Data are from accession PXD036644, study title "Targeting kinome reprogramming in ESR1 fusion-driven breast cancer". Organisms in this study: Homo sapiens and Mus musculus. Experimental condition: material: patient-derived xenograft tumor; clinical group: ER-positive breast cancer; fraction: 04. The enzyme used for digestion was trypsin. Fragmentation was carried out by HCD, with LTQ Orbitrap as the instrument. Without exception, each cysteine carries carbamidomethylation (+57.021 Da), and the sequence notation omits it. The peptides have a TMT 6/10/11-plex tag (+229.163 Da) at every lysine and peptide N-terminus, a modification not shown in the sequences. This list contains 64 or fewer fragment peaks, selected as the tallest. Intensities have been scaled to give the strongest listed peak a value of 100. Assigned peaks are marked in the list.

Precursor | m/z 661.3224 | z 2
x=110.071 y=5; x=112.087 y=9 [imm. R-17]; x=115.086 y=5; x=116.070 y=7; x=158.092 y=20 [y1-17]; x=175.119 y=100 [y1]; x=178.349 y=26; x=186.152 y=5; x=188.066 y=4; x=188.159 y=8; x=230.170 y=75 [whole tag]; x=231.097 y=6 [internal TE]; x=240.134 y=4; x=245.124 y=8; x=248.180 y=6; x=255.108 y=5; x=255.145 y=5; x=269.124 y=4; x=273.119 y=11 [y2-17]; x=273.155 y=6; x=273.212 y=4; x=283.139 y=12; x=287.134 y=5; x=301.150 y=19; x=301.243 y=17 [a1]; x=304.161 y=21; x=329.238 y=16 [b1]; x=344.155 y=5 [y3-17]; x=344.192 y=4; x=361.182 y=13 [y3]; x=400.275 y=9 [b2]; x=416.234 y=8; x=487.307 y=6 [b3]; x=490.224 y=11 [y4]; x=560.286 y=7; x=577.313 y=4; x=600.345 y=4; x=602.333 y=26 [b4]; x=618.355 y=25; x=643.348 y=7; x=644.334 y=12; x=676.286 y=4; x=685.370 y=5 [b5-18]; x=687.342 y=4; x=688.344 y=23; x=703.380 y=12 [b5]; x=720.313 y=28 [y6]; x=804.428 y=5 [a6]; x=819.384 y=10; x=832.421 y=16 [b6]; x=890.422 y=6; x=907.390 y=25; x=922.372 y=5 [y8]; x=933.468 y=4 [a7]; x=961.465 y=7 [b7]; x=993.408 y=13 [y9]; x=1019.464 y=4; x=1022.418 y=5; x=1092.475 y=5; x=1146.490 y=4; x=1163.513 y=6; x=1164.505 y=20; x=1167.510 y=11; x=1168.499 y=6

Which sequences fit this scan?
- VASDTEEADR - near certain
Probably mixed in: ADGSQMAEER (2+, m/z 661.81): y2 304.161, b2 416.234, b4 560.286, b5 688.344, b6 819.384, b7 890.422, y8 907.390, b8 1019.464, y9 1022.418